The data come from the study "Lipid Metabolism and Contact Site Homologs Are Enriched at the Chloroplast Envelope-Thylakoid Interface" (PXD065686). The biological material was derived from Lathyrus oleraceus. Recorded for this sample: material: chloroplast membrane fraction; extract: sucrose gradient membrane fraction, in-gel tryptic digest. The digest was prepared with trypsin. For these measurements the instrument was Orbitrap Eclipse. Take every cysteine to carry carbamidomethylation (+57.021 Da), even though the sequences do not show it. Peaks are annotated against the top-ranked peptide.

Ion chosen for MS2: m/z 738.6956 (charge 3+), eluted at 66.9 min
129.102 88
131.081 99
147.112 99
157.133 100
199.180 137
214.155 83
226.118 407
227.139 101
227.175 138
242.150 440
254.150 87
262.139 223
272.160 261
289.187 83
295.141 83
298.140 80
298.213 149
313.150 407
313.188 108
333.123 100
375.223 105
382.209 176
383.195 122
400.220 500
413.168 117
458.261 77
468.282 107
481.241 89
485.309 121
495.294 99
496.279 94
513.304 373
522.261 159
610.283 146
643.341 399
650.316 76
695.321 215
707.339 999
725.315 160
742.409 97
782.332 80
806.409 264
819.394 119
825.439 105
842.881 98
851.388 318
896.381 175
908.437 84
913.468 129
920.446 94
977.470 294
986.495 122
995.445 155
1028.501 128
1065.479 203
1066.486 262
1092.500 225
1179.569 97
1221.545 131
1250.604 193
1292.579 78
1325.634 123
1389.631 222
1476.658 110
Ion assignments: 147.112 y1+; 262.139 y2+; 375.223 y3+; 522.261 y4+; 650.316 y5+; 707.339 y6+; 806.409 y7+; 920.446 y8+; 977.470 y9+; 1092.500 y10+; 1221.545 y11+; 1292.579 y12+; 1389.631 y13+; 695.321 y13++; 1476.658 y14+; 851.388 y16++; 1028.501 y19++; 272.160 b3+; 400.220 b4+; 513.304 b5+; 825.439 b8+; 129.102 y1-H2O+; 458.261 y4-CH4SO+; 643.341 y6-CH4SO+; 742.409 y7-CH4SO+; 913.468 y9-CH4SO+; 1325.634 y13-CH4SO+; 819.394 y16-CH4SO++; 842.881 y16-NH3++; 254.150 b3-H2O+; 382.209 b4-H2O+; 383.195 b4-NH3+; 495.294 b5-H2O+; 496.279 b5-NH3+; 131.081 a2+; 485.309 a5+; 214.155 internal IQ-CO; 226.118 internal PQ; 242.150 internal IQ; 295.141 internal PQS-H2O; 298.140 internal PAE; 313.150 internal PQS; 313.188 internal AIQ; 333.123 internal GQM[Oxidation]; 413.168 internal PAED; 481.241 internal PQSPA; 610.283 internal PQSPAE
Sequence: SAIQLPQSPAEDGNVGQM[Oxidation]IDK [99%]
Modified residues: oxidation on M18
Formula: C92H152N26O35S
Precursor error: +0.7 ppm
Share of listed intensity explained: 79%
Bonds covered: 18 of 20
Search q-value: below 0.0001
Protein match: AB hydrolase-1 domain-containing protein (KIW84_077015, A0A9D4VZR7)
Species: Pisum sativum
Observed mass: 2213.065 Da
Order not fixed by the main ion series: S1-A2, P6-Q7